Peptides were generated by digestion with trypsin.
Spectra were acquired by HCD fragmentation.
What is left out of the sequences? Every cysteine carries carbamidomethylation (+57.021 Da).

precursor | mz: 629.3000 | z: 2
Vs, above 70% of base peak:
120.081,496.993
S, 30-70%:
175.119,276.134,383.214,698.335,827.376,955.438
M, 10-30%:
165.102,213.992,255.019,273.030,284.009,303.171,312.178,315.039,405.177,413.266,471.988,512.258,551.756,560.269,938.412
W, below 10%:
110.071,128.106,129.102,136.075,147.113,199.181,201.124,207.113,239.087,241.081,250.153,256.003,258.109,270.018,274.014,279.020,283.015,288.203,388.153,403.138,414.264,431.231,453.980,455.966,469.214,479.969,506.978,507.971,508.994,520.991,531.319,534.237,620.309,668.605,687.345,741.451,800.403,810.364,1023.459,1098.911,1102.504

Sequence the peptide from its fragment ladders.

Given a precursor m/z of 629.3000 and a charge of 2+, the neutral mass equals 1256.585 Da.

Start at 19.018 (water plus a proton) and follow the y series from the C-terminus:
y1 175.119: +156.101 = R
y2 312.178: +137.059 = H
y3 383.214: +71.036 = A
y4 512.258: +129.044 = E
y5 698.335: +186.077 = W
y6 827.376: +129.041 = E
y7 955.438: +128.062 = Q
y8 1102.504: +147.066 = F
What is left from the last y ion to MH+: 155.09 = L/I with the terminal +42.01

b series | from N-terminus | start H+ (1.007):
b ion 303.171: +302.164 = residues not identified by this step
b ion 431.231: +128.060 = Q
b ion 560.269: +129.038 = E

The peptide (+42.01)-LFQEWEAHR is the match, with a theoretical mass of 1256.594 Da. The masses do not tell L from I, so that choice is not read from the ladders.

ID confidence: 90%
Fragment matches:
- 120.081: imm F
- 276.134: int FQ
- 827.376: y6
- 698.335: y5
- 383.214: y3
- 175.119: y1
- 955.438: y7
- 512.258: y4
- 312.178: y2
- 560.269: b4
- 405.177: int FQE
- 551.756: y8++
- 303.171: b2
- 938.412: y7-NH3
- 1102.504: y8
- 431.231: b3
- 258.109: int QE
- 469.214: y7-H2O++
- 128.106: a1
- 110.071: imm H